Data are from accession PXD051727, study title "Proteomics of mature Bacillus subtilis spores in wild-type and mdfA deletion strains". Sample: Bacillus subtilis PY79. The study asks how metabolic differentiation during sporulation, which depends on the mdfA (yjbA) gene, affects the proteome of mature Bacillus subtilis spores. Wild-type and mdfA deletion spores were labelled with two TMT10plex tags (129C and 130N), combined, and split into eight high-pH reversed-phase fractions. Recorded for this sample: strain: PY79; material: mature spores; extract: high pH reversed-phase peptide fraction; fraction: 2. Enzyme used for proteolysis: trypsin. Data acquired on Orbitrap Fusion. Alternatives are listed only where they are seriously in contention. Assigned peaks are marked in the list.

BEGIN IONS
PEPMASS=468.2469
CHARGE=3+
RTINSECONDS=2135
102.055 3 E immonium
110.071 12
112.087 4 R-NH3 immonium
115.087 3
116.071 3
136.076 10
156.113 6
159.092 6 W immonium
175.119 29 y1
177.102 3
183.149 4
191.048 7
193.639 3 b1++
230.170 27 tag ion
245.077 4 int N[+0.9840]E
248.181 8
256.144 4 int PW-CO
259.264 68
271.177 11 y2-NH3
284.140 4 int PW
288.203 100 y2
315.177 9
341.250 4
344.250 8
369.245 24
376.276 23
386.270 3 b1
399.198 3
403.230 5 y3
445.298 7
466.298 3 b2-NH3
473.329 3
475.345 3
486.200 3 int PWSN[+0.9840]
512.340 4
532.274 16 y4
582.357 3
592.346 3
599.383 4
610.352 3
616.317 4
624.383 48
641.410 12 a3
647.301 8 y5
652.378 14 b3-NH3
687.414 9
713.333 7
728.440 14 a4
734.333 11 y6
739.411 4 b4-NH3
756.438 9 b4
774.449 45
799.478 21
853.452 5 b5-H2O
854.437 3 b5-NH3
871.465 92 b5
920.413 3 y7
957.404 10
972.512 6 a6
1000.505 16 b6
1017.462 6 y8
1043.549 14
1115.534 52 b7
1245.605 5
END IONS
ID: [+229.1629]-RPWSN[+0.9840]EDLR [near certain, 99%]
Precursor error: -1.1 ppm
Bond coverage: 8 of 8
Protein's organism: Bacillus subtilis